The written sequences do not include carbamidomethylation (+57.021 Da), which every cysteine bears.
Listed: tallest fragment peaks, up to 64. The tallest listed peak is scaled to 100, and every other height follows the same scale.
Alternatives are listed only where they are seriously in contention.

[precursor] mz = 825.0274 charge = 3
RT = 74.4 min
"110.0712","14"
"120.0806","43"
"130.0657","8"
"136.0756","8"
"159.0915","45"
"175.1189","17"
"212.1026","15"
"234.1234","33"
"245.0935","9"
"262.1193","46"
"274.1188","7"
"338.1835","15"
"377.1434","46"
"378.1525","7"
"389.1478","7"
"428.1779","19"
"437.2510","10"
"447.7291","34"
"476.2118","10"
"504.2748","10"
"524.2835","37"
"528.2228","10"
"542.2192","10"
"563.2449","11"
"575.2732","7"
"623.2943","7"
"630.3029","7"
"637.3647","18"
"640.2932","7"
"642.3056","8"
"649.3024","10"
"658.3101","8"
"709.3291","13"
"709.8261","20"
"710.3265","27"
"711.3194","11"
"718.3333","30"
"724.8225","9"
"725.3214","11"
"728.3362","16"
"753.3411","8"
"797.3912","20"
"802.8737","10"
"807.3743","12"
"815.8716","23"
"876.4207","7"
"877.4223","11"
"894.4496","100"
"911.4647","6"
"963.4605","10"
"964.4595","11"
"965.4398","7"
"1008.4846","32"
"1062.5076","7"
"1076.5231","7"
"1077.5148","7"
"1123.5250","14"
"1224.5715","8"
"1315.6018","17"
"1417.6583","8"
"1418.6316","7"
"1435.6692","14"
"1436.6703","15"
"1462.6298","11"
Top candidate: NFDVSWDSSPNTDNPCLSVYR (0.99)
Modifications: only the fixed ones
Elemental formula: C106H153N29O38S
Calculated monoisotopic mass: 2472.0652 Da
Share of listed intensity explained: 73%
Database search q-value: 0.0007
Protein match: Mast cell carboxypeptidase A (Cpa3, P21961)
Taxon: Rattus norvegicus
Precursor neutral mass: 2472.060 Da
Peak annotations: y7 (894.45) | b3 (377.14) | b2 (262.12) | W immonium (159.09) | F immonium (120.08) | y4 (524.28) | y7²⁺ (447.73) | a2 (234.12) | y8 (1008.48) | y12²⁺ (718.33) | y12-NH3²⁺ M+1 (710.33) | y6 (797.39) | y12-NH3²⁺ (709.83) | int. PNTD (428.18) | y5 (637.36) | y1 (175.12) | int. PN (212.10) | y2 (338.18) | y12 M+1 (1436.67) | y9 (1123.53) | y12 (1435.67) | y12-H2O²⁺ (709.33) | y7-NH3 (877.42) | b5 (563.24) | y3 (437.25) | b4 (476.21) | int. PNTDN (542.22) | b2-NH3 (245.09) | y13-NH3²⁺ (753.34) | Y immonium (136.08) | y10 (1224.57) | y12-H2O (1417.66) | int. SW (274.12) | y12-NH3 (1418.63) | int. SWD (389.15)

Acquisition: The sample analysed here came from Rattus norvegicus. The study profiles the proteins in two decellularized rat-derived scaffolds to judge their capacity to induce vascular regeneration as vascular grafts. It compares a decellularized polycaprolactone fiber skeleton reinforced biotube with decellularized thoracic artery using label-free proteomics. Protease for the digest: trypsin. Spectra from Orbitrap Fusion, fragmentation method HCD.